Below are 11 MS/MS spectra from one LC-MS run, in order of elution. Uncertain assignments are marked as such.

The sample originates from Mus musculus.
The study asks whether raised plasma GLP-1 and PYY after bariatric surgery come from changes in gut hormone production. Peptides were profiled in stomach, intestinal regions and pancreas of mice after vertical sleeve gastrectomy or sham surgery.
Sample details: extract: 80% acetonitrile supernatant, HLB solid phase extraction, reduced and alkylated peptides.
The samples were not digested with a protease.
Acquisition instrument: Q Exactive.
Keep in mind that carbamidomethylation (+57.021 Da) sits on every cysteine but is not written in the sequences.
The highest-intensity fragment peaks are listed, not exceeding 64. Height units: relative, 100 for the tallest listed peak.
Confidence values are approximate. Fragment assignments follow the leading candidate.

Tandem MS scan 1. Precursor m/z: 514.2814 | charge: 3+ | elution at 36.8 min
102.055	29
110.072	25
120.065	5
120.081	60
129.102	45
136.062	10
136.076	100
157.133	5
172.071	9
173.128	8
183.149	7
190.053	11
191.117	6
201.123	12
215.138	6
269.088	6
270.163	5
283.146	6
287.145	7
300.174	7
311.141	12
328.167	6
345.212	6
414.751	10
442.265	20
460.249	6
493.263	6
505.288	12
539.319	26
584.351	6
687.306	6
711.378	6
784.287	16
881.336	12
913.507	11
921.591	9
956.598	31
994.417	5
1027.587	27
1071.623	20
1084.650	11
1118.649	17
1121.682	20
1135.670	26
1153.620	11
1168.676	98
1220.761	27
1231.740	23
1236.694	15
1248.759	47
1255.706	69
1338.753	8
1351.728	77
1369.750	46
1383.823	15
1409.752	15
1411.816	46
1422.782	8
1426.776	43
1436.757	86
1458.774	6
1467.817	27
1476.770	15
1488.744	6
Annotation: 172.071 b2; 269.088 b3-NH3; 711.378 int. PDTLRQ; 956.598 y8; 1071.623 y9; 1168.676 y10; 1255.706 y11; 1351.728 y12-H2O; 1369.750 y12; 1426.776 y13
Call: NGNSPDTLRQGRLL, probability 0.80

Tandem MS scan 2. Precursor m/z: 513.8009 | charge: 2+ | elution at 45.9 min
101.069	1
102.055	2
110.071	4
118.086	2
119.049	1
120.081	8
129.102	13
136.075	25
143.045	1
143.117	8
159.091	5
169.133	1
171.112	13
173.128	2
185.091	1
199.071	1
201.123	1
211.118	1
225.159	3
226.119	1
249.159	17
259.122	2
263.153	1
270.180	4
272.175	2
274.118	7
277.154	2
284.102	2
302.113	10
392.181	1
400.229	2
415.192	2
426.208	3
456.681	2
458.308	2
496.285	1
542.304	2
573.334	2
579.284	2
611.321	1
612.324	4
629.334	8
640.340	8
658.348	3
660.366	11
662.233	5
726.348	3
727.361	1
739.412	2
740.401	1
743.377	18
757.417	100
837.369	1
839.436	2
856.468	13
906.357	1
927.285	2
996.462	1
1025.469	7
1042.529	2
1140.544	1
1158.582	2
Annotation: 118.086 y1; 143.117 a2; 171.112 b2; 270.180 b3; 458.308 y4; 573.334 y5; 640.340 int. PSDRAL; 660.366 y6; 739.412 y7-H2O; 757.417 y7
Call: GLVPSDRALV, probability 0.98
Mass error: +0.3 ppm
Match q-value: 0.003
Stretches of unproven order: G1-L2, R7-L9

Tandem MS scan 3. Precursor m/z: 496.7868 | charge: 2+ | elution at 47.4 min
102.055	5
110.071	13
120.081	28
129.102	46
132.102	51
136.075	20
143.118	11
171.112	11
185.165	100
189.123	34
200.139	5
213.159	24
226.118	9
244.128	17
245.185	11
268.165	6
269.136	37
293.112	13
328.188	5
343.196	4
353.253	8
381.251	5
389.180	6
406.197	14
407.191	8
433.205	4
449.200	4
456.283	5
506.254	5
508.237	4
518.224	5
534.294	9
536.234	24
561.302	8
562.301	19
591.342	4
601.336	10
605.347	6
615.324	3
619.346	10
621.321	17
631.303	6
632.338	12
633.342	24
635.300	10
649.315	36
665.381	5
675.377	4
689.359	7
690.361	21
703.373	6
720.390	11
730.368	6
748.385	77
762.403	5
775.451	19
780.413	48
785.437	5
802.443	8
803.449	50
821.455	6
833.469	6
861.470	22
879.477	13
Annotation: 102.055 imm E; 132.102 y1; 136.075 imm Y; 185.165 a2; 213.159 b2; 245.185 y2; 328.188 b3; 343.196 int. VDK; 406.197 int. YEI; 407.191 int. DKY; 456.283 b4; 534.294 int. KYEI; 536.234 int. DKYE; 601.336 b5-H2O; 619.346 b5; 665.381 y5; 720.390 a6; 730.368 b6-H2O; 748.385 b6; 762.403 y6-H2O; 780.413 y6; 833.469 a7; 861.470 b7; 879.477 y7
Call: LVDKYEIL, probability 0.95
Mass error: +0.0 ppm
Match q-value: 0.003
Stretches of unproven order: none

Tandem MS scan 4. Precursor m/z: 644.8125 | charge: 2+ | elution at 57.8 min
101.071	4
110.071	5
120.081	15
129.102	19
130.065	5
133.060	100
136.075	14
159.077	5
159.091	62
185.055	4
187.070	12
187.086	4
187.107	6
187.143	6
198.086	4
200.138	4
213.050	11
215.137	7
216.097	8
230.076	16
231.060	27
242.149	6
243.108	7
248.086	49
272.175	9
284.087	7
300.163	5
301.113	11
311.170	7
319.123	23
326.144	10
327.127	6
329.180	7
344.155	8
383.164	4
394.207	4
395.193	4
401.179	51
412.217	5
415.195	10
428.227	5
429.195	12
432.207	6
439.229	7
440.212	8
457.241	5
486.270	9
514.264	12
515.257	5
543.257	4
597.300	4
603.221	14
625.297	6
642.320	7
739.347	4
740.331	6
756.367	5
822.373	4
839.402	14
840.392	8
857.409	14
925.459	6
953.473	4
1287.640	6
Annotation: 101.071 imm Q; 133.060 y1; 159.077 int. AD-CO; 159.091 imm W; 187.070 int. AD; 187.107 a2; 187.143 int. TI-CO; 198.086 int. NT-H2O; 215.137 int. TI; 216.097 int. NT; 230.076 y2-H2O; 231.060 y2-NH3; 242.149 int. IQ; 243.108 int. QN; 248.086 y2; 301.113 y3-H2O; 311.170 int. NTI-H2O; 319.123 y3; 326.144 int. QNT-H2O; 329.180 int. NTI; 344.155 int. QNT; 401.179 b3; 415.195 int. DWI; 428.227 int. WIQ; 432.207 y4; 457.241 int. IQNT; 486.270 a4; 514.264 b4; 543.257 int. DWIQ; 625.297 b5-NH3; 642.320 b5; 756.367 b6; 839.402 b7-H2O; 840.392 b7-NH3; 857.409 b7; 953.473 b8-NH3
Call: VDWIQNTIADN, probability 0.99
Mass error: +0.7 ppm
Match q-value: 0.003
Stretches of unproven order: V1-W3

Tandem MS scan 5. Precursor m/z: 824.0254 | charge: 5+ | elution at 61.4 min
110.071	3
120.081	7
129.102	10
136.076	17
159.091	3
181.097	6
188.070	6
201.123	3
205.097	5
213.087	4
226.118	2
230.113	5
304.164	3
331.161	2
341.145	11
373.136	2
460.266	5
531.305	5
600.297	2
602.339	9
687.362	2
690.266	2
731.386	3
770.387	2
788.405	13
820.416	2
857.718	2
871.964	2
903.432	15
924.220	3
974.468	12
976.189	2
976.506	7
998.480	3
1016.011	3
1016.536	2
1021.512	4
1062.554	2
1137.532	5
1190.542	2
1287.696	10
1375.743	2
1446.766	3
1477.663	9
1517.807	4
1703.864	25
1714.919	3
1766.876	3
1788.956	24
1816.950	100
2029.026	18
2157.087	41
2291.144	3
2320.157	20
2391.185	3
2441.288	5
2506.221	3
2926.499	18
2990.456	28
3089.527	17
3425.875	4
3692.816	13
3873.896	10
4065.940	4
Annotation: none made
Call: none found

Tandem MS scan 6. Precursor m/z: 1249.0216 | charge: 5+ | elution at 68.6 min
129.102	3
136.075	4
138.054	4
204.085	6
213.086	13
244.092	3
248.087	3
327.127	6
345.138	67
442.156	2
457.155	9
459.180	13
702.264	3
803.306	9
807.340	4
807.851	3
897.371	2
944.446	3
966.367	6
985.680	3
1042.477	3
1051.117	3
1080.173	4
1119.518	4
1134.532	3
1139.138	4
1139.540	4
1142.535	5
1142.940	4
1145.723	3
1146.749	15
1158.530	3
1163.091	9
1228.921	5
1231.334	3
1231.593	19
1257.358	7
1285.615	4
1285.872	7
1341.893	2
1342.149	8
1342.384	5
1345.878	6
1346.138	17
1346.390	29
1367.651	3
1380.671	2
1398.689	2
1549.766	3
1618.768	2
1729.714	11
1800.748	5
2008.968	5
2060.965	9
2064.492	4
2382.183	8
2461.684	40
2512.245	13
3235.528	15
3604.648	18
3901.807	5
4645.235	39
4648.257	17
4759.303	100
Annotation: none made
Call: none found

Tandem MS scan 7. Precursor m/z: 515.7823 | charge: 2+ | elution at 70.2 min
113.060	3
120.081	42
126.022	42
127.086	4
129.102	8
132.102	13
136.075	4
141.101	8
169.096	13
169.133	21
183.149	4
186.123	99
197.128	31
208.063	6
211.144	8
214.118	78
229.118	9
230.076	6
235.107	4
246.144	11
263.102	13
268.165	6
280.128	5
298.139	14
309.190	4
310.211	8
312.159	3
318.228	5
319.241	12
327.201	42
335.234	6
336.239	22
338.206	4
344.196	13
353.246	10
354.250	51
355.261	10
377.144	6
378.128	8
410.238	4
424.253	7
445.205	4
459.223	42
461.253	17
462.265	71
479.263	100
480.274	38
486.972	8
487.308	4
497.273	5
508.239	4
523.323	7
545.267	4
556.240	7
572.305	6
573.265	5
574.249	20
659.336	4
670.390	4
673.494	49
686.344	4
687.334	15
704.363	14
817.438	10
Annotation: 120.081 imm F; 132.102 y1; 186.123 a2; 214.118 b2; 229.118 y2-NH3; 246.144 y2; 309.190 b3-H2O; 310.211 int. VLP; 327.201 b3; 344.196 int. PVF; 377.144 int. FDN; 424.253 b4; 459.223 int. PVFD; 508.239 y4; 523.323 b5; 573.265 int. PVFDN; 670.390 b6; 686.344 y6-H2O; 687.334 y6-NH3; 704.363 y6; 817.438 y7
Call: NVLPVFDNL, probability 0.98
Mass error: +0.5 ppm
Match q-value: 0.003
Stretches of unproven order: N1-V2

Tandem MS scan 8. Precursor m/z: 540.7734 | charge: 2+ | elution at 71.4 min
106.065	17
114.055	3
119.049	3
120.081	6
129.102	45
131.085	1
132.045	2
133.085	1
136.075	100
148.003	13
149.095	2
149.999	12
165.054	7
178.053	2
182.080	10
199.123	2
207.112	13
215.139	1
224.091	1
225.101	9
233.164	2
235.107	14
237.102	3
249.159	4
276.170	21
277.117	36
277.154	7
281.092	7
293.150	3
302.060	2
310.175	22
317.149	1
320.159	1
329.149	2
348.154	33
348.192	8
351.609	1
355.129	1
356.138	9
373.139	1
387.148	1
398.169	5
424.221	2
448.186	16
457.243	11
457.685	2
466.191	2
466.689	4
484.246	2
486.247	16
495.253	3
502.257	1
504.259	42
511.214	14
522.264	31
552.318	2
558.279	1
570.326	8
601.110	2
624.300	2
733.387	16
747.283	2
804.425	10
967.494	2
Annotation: 114.055 b1; 120.081 imm F; 136.075 imm Y; 182.080 y1; 207.112 int. YA-CO; 235.107 int. YA; 276.170 int. FK; 277.117 b2; 277.154 y4-NH3++; 293.150 y2-NH3; 310.175 y2; 320.159 a3; 348.154 b3; 348.192 int. AYL; 398.169 int. YAY; 424.221 int. YLF; 457.243 y3; 484.246 y7++; 511.214 b4; 552.318 y4-H2O; 570.326 y4; 624.300 b5; 733.387 y5; 804.425 y6; 967.494 y7
Call: (+42.01)-AYAYLFKY, probability 0.99
Mass error: -0.5 ppm
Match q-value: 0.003
Stretches of unproven order: none

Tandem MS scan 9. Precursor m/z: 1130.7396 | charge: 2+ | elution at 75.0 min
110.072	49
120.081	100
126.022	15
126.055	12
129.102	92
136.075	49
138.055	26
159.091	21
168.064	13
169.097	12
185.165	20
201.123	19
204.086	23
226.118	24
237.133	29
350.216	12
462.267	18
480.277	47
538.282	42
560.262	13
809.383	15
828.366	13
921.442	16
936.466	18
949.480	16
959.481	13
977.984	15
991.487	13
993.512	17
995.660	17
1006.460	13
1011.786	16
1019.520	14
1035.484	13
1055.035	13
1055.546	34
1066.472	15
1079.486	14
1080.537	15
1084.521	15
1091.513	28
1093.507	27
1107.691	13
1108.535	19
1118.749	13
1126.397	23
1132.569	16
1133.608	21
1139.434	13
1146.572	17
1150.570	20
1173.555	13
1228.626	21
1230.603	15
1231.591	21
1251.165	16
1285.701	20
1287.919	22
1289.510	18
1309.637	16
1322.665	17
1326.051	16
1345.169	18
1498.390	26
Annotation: none made
Call: no reliable match

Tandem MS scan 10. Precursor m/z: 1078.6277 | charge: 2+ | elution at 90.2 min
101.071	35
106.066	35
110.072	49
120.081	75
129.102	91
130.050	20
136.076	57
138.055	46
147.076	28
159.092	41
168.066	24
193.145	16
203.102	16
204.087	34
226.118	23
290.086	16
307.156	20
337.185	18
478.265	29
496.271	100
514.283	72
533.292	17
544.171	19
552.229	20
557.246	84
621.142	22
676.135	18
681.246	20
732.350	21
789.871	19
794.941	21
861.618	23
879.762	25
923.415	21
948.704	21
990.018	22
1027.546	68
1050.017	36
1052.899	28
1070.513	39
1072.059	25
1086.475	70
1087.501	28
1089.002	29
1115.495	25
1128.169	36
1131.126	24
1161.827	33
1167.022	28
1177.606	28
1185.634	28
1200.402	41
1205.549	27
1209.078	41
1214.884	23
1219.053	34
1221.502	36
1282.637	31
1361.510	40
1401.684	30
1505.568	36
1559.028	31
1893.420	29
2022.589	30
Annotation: none made
Call: unassigned

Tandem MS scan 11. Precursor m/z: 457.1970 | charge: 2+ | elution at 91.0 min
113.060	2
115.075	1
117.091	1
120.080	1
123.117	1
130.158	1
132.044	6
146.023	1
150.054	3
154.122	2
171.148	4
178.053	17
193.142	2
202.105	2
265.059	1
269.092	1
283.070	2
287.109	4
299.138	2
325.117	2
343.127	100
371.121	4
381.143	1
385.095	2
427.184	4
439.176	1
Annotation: none made
Call: unidentified